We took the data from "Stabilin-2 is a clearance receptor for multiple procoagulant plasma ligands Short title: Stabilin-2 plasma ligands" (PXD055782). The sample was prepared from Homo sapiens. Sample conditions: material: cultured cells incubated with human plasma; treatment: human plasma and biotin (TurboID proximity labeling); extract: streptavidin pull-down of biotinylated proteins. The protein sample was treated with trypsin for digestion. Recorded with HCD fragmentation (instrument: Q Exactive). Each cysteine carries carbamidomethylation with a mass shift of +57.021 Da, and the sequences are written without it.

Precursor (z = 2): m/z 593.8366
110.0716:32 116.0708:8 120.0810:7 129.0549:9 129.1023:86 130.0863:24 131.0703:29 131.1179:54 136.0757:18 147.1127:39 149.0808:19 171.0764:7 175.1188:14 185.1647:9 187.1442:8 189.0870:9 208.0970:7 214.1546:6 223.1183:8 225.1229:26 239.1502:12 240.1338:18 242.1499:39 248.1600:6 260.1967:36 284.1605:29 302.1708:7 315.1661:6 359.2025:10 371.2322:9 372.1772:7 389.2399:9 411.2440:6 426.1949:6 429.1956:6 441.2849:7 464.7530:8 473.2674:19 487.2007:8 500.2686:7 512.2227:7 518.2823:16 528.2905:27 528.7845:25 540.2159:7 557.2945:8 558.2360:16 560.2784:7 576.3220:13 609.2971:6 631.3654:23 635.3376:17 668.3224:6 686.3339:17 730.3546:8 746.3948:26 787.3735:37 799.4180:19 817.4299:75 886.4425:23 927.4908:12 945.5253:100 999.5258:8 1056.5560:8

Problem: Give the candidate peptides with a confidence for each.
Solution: {"LQKADIEEIK": "99%"}

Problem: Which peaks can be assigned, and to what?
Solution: 147.1127: y1, 260.1967: y2, 389.2399: y3, 518.2823: y4, 631.3654: y5, 746.3948: y6, 817.4299: y7, 945.5253: y8, 473.2674: y8++, 242.1499: b2, 441.2849: b4, 129.1023: y1-H2O, 130.0863: y1-NH3, 371.2322: y3-H2O, 500.2686: y4-H2O, 799.4180: y7-H2O, 464.7530: y8-NH3++, 1056.5560: y9-NH3, 528.2905: y9-H2O++, 528.7845: y9-NH3++, 225.1229: b2-NH3, 214.1546: a2, 315.1661: int KAD, 372.1772: int IEE, 429.1956: int ADIE, 487.2007: int DIEE